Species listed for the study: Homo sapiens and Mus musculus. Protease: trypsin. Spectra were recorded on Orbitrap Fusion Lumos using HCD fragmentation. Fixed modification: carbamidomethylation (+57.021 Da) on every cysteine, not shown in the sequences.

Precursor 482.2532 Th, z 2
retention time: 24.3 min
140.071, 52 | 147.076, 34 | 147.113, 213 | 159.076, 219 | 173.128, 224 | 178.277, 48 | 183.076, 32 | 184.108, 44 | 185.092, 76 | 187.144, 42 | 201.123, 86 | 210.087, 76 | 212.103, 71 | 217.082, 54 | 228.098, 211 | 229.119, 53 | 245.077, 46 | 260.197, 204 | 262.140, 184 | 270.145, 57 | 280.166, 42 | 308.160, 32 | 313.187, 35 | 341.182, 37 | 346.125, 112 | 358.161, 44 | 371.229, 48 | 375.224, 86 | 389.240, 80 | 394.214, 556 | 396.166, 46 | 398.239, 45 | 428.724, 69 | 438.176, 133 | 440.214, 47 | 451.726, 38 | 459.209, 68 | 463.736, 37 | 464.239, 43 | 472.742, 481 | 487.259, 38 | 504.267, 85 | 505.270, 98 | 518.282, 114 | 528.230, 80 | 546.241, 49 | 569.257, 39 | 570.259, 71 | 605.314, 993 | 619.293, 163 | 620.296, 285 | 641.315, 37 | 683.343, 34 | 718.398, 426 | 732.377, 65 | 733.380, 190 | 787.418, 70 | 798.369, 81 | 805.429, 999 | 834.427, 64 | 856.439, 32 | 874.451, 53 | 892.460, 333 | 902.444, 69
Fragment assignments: [(147.113, "y1+"), (260.197, "y2+"), (389.240, "y3+"), (518.282, "y4+"), (605.314, "y5+"), (718.398, "y6+"), (805.429, "y7+"), (892.460, "y8+"), (159.076, "b2+"), (371.229, "y3-H2O+"), (787.418, "y7-H2O+"), (394.214, "y7-H2O++"), (874.451, "y8-H2O+"), (228.098, "b3-H2O+"), (341.182, "b4-H2O+"), (173.128, "internal SL-CO"), (201.123, "internal SL"), (217.082, "internal SE"), (346.125, "internal SEE"), (459.209, "internal LSEE")]
Best hit: ASSLSEELK (prob. 99%)
Mass error: -0.2 ppm
Share of listed intensity explained: 59%
Cleavages seen: 8 of 8
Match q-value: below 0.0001
Observed mass: 962.492 Da
Further peaks fit a co-eluting peptide: QTLDELDK/2 at m/z 481.25, with y2+ 262.140, y3+ 375.224, y4+ 504.267, y5+ 619.293, y6+ 732.377